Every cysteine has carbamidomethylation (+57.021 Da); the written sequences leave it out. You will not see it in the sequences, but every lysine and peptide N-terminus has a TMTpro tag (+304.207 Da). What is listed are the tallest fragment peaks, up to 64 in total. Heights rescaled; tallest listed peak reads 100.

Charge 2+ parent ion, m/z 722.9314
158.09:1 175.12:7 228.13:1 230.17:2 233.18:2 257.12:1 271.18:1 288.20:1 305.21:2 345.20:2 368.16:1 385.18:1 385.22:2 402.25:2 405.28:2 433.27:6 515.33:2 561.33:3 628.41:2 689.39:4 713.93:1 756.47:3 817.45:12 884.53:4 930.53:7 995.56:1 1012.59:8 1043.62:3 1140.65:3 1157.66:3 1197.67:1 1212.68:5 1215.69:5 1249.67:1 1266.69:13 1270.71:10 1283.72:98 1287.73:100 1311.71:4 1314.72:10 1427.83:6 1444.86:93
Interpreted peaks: 175.12 (y1 +R) | 288.20 (y2 +L) | 402.25 (y3 +N) | 515.33 (y4 +L) | 628.41 (y5 +L) | 756.47 (y6 +Q) | 884.53 (y7 +Q) | 1012.59 (y8 +Q) | 433.27 (b1 +Q) | 561.33 (b2 +Q) | 689.39 (b3 +Q) | 817.45 (b4 +Q) | 930.53 (b5 +L) | 1043.62 (b6 +L) | 1157.66 (b7 +N) | 158.09 (y1-NH3) | 271.18 (y2-NH3) | 385.22 (y3-NH3) | 995.56 (y8-NH3) | 405.28 (a1) | 713.93 (precursor-H2O²⁺) | 1444.86 (precursor) | 305.21 (cleaved tag)
Match: QQQQLLNLR (99%)
Mods: only the fixed ones
Monoisotopic mass: 1443.8483 Da
Error: -0.0 ppm
Cleavages seen: 8 of 8
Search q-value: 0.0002
From protein: 1-phosphatidylinositol 4,5-bisphosphate phosphodiesterase beta-1 (Plcb1, P10687)
Protein positions: 1012-1020

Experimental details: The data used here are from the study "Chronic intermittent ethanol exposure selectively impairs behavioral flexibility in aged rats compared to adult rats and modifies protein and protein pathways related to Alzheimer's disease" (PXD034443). The sample originates from Rattus norvegicus. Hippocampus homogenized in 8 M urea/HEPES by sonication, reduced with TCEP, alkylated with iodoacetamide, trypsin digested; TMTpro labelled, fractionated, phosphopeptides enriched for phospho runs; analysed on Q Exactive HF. Experimental condition: material: hippocampus; time: aged (70 weeks old at start); tmt mix: ethanol gavage and water gavage rats; fraction: 4. Enzyme used for proteolysis: trypsin. MS instrument: Q Exactive HF.